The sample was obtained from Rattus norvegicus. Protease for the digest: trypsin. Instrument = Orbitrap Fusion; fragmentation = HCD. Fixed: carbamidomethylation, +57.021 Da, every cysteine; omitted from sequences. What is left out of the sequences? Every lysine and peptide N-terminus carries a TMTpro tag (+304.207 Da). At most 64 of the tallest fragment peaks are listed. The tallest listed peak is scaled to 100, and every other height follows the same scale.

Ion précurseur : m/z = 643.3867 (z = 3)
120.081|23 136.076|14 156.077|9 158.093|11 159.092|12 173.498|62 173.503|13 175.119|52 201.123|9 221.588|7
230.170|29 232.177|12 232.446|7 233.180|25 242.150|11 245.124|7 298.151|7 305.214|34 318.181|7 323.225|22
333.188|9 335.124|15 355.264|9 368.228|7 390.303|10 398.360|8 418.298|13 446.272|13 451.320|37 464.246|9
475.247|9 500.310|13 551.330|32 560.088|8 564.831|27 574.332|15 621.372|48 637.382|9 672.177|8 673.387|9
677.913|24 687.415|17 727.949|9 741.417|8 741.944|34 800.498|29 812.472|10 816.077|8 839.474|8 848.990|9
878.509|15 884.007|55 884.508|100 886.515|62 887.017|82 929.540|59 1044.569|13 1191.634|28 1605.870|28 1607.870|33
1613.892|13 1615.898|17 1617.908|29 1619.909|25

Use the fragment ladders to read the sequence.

In neutral form, the 3+ precursor at m/z 643.3867 has a mass of 1927.138 Da.

y ions in order from the C-terminus, measured from water plus a proton (19.018):
y1 175.119: +156.101 = R
y3 333.188: +158.069 = a mass that would fit A + S, or G + T
y4 446.272: +113.084 = L/I
y5 574.332: +128.060 = Q
y6 687.415: +113.083 = L/I
y7 800.498: +113.083 = L/I
y8 929.540: +129.042 = E
y9 1044.569: +115.029 = D
y10 1191.634: +147.065 = F
Interval from the last y ion to the full peptide (MH+): 736.51 = K(+304.21) with the terminal +304.21

What the steps support is KFDELLQL[158.069]R; they leave the rest open. Any L could be I.

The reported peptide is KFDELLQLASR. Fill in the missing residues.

The gap of 158.069 is AS, calculated 158.069.
Whole peptide: calculated 1927.139 Da, measured 1927.138.

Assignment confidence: 0.99
Annotation: 175.119 (y1) | 333.188 (y3) | 446.272 (y4) | 574.332 (y5) | 687.415 (y6) | 800.498 (y7) | 929.540 (y8) | 1044.569 (y9) | 1191.634 (y10) | 500.310 (b3^2+) | 564.831 (b4^2+) | 621.372 (b5^2+) | 677.913 (b6^2+) | 741.944 (b7^2+) | 158.093 (y1-NH3) | 245.124 (y2-NH3) | 637.382 (prec-H2O^3+) | 120.081 (immonium F) | 305.214 (whole tag)